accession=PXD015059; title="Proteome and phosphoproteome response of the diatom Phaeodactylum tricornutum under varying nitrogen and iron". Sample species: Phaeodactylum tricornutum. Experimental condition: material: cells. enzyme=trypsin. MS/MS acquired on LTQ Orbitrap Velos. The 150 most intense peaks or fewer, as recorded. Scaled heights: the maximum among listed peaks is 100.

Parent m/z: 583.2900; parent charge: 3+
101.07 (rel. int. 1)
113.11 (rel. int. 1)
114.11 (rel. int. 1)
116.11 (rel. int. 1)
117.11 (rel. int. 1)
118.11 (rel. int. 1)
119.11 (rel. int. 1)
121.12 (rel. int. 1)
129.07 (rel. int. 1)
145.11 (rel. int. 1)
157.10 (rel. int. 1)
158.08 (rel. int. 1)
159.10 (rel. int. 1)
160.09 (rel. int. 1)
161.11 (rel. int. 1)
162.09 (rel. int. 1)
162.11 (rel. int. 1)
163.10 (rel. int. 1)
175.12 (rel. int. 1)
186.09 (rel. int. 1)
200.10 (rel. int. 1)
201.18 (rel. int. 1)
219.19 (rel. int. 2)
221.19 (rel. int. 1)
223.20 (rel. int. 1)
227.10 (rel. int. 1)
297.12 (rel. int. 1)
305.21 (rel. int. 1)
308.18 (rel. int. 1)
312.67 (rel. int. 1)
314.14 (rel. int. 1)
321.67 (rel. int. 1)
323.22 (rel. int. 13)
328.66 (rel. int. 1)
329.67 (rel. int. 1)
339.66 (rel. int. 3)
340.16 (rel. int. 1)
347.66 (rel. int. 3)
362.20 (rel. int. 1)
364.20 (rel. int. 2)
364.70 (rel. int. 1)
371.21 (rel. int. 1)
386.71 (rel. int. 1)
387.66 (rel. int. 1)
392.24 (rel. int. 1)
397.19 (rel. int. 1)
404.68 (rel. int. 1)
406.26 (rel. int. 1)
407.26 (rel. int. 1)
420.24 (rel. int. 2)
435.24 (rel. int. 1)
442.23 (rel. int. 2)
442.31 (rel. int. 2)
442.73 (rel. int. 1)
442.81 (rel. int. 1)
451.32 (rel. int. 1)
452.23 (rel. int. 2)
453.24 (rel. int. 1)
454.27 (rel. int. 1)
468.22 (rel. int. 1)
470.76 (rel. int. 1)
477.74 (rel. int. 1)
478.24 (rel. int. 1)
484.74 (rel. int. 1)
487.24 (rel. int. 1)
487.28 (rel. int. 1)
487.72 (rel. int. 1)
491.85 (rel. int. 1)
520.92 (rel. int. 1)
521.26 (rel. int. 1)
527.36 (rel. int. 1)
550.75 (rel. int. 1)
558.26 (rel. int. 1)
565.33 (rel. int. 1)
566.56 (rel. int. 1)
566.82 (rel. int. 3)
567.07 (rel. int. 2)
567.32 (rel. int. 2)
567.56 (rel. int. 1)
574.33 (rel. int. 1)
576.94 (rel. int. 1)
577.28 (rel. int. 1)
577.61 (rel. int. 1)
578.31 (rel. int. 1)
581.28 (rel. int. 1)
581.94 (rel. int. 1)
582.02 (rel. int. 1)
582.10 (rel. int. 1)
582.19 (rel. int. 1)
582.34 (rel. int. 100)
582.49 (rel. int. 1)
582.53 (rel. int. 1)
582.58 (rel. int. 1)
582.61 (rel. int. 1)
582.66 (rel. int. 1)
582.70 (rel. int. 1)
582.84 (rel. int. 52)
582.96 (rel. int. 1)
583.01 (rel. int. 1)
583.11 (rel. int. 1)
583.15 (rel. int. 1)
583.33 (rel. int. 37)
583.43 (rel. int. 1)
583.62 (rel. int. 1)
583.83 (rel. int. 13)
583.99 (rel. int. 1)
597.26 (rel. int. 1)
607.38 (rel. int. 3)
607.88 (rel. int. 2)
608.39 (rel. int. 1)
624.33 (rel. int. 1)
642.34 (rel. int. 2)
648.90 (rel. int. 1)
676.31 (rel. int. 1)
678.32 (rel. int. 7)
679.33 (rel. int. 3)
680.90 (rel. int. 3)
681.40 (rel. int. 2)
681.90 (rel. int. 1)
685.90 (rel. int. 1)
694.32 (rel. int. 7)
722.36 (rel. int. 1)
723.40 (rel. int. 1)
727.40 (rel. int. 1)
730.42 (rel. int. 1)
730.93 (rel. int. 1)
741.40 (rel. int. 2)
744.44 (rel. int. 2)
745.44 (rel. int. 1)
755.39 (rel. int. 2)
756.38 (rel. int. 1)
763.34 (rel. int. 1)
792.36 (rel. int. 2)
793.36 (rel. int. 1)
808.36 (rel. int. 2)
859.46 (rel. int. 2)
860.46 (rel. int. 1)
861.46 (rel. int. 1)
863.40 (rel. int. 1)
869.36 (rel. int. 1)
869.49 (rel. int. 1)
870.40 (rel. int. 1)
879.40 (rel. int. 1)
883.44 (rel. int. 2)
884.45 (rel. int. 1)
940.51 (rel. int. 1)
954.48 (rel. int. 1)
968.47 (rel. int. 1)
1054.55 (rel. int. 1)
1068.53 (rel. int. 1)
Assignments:
101.07	imm. Q
113.11	reporter
114.11	reporter
116.11	reporter
117.11	reporter
118.11	reporter
119.11	reporter
121.12	reporter
305.21	tag ion
347.66	y6^2+
392.24	b1
404.68	y7^2+
452.23	y4
577.61	precursor-NH3^3+
581.28	y5
624.33	b3-H2O
642.34	b3
676.31	y6-H2O
694.32	y6
723.40	b4-H2O
741.40	b4
808.36	y7
879.40	y8
940.51	b6
1054.55	b7
What it could be: {"(itraq8)-SYSVQANP(ox)EGGRY": 0.65}